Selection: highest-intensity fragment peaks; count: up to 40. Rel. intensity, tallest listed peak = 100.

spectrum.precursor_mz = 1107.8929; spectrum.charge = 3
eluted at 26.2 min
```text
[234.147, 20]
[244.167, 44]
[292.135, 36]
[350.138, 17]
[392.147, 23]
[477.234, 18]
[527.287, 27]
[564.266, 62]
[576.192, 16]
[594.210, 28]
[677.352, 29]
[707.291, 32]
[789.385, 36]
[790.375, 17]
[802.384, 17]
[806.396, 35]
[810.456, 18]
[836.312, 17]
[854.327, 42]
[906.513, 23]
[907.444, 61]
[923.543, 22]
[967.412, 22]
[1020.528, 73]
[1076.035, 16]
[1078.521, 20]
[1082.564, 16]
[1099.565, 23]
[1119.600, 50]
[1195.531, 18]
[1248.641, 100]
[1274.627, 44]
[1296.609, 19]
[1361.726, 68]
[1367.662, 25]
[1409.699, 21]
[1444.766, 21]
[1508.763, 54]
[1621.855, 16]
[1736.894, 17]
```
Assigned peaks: y2 at 244.17 | y5 at 527.29 | y7 at 802.38 | y9 at 1078.52 | y12 at 1367.66 | b10 at 1099.57
Match: ITDNDIQSLVLEIEGTNVSTTYITC(pam)PADPK
Match confidence: toss-up, 40%
Neutral mass: 3320.657 Da

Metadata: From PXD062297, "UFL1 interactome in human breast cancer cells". Taxon: Homo sapiens. The protein sample was treated with trypsin for digestion. Measured on Q Exactive (HCD).